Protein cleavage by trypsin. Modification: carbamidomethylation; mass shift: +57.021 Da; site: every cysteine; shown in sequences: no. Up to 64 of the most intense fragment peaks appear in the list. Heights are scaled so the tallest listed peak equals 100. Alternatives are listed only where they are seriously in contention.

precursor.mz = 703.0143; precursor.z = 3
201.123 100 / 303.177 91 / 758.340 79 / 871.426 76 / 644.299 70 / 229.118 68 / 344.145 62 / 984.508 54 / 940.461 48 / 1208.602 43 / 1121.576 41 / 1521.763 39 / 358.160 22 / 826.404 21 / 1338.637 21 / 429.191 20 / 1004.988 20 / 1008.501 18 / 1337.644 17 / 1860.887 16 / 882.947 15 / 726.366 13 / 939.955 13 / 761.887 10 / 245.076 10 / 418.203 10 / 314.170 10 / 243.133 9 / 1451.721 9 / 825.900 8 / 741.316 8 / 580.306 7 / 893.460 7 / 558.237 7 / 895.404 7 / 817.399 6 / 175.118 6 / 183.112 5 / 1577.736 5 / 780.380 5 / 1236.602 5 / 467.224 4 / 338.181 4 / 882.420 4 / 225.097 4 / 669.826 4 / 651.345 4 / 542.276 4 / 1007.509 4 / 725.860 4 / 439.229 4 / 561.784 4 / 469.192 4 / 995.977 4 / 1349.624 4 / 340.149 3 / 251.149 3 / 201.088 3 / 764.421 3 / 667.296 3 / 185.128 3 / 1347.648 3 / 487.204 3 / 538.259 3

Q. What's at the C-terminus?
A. Arginine (R).

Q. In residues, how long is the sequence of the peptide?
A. 18 residues long.

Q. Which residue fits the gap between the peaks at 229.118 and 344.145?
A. The gap equals 115.027 and corresponds to aspartate (D), which has a residue mass of 115.027.

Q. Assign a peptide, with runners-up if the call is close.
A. VEDLEAIESHLINPEDQR
Certainty: firm, 99%

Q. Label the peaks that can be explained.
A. y1 +R 175.118, y2 +Q 303.177, y3 +D 418.203, y5 +PE 644.299, y6 +N 758.340, y7 +I 871.426, y8 +L 984.508, y9 +H 1121.576, y10 +S 1208.602, y11 +E 1337.644, y12++ +I 725.860, y13 +A 1521.763, y14++ +E 825.900, y16++ +DL 939.955, b2 +VE 229.118, b3 +D 344.145, b11 1236.602, y6-NH3 741.316, y14-NH3++ 817.399, y16-H2O 1860.887, y17-NH3++ 995.977, a2 201.123, int. AI 185.128, int. EA 201.088, int. SH 225.097, int. LE 243.133, int. ED 245.076, int. HL 251.149, int. LEA 314.170, int. SHL 338.181, int. EDL-H2O 340.149, int. EDL 358.160, int. IESH 467.224, int. EDLE 487.204, y11 isotope 1338.637

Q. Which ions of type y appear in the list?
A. y1, y2, y3, y5, y6, y7, y8, y9, y10, y11, y12, y13, y14 and y16.